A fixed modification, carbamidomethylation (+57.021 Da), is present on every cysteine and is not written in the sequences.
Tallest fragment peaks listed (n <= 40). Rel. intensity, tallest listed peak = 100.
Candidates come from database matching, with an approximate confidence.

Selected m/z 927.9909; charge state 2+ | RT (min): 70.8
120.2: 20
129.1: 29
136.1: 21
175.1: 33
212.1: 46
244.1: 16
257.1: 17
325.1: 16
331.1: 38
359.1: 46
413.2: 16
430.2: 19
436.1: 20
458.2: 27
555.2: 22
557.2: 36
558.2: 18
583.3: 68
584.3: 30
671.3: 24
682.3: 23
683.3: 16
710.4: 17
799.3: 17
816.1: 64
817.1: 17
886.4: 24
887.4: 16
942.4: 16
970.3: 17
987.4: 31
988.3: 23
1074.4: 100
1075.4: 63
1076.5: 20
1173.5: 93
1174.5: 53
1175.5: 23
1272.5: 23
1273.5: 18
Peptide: (-17.03)-QIPNFVVSTSKNPVADR (near certain)
Modified residues: cyclisation to pyroglutamate on the N-terminus
Molecular formula: C82H131N23O26
Mass error: +2.0 ppm
Organism: Exaiptasia diaphana
Order not shown by the fragments: Q1-I2, P3-N4, P13-D16
Fragment annotation:
ion	m/z
y1	175.1
y5	557.2
y6	671.3
y7	799.3
y8	886.4
y9	987.4
y10	1074.4
y11	1173.5
y12	1272.5
y13^2	710.4
y15^2	816.1
b4	436.1
b5	583.3
b6	682.3
a5	555.2
imm. F	120.2
b5 isotope	584.3
y8 isotope	887.4
y9 isotope	988.3
y10 isotope	1075.4
y11 isotope	1174.5
y12 isotope	1273.5

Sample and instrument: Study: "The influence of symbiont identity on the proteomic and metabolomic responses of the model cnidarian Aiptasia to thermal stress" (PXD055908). The sample was taken from Exaiptasia diaphana. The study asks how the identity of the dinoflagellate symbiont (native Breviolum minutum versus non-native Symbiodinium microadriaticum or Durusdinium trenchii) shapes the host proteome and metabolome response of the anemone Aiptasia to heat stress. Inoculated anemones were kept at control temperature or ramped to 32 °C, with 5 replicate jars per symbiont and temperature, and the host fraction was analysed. Recorded for this sample: material: host tissue fraction (symbionts removed). Protease: trypsin. Spectra were recorded on Orbitrap Fusion Lumos using HCD fragmentation. Fragments were measured at unit resolution, so match them within 0.5 m/z.